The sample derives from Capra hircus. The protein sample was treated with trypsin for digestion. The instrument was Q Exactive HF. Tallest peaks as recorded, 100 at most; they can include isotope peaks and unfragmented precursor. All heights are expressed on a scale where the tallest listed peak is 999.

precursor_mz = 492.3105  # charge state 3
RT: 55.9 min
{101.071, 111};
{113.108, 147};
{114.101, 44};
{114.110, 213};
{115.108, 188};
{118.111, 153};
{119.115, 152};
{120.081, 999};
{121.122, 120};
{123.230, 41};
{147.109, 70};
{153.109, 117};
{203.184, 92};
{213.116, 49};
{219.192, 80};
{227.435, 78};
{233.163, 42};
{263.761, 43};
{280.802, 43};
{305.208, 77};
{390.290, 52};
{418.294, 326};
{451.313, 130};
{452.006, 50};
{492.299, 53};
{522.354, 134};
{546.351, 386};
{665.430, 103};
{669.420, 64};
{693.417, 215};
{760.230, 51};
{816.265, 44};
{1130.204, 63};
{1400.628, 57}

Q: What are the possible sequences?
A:
#1 [iTRAQ8plex]-LQFLFAK[iTRAQ8plex] | 0.99

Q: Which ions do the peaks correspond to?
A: 101.071: imm. Q, 113.108: reporter ion, 114.101: reporter ion, 114.110: reporter ion, 115.108: reporter ion, 118.111: reporter ion, 119.115: reporter ion, 121.122: reporter ion, 305.208: tag ion, 418.294: b1, 451.313: y1, 522.354: y2, 546.351: b2, 665.430: a3, 669.420: y3, 693.417: b3

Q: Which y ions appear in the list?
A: y1, y2 and y3.

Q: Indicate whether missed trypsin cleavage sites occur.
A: There are none.

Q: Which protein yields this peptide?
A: Pogo transposable element with ZNF domain (A0A8C2QS97), residues 601 to 607; it is shared, with other genes numbering 1.

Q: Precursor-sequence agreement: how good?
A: The m/z should be 492.3129 in theory, so the error is -4.9 ppm.